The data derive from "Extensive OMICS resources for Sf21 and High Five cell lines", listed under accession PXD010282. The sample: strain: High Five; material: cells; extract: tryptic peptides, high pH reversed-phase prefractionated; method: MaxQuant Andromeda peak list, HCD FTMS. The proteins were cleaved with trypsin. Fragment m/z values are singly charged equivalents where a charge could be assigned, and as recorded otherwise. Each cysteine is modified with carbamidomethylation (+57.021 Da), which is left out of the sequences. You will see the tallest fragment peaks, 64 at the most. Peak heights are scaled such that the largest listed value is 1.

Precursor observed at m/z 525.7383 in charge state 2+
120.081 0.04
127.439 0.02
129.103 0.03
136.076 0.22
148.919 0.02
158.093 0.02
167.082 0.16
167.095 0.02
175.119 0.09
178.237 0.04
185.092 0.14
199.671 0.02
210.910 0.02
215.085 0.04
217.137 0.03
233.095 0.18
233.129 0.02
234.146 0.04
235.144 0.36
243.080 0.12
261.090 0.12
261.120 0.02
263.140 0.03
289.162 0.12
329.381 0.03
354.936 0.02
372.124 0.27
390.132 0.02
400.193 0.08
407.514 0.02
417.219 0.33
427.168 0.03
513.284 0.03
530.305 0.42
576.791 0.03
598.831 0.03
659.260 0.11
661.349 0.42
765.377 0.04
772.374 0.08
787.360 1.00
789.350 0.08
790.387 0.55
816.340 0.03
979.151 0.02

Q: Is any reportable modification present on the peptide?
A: No, there is none to report.

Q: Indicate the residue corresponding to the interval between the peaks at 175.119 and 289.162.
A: The gap is 114.043, which matches asparagine (N), residue mass 114.043.

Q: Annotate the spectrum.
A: y1 +R = 175.119, y2 +N = 289.162, y3 +Q = 417.219, y4 +L = 530.305, y5 +M = 661.349, y6 +E = 790.387, b2 +EM = 261.090, b3 +E = 390.132, y1-NH3 = 158.093, y3-NH3 = 400.193, y6-H2O = 772.374, b2-H2O = 243.080, b3-H2O = 372.124, a2 = 233.095

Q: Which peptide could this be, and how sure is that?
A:
#1 EMEMLQNR (near certain, 99%)

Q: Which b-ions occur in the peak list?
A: b2 and b3.

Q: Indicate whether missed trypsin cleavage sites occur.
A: No site was missed.

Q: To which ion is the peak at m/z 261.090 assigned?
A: The ion at m/z 261.090 is b2, corresponding to the first 2 residues (EM), charge 1+.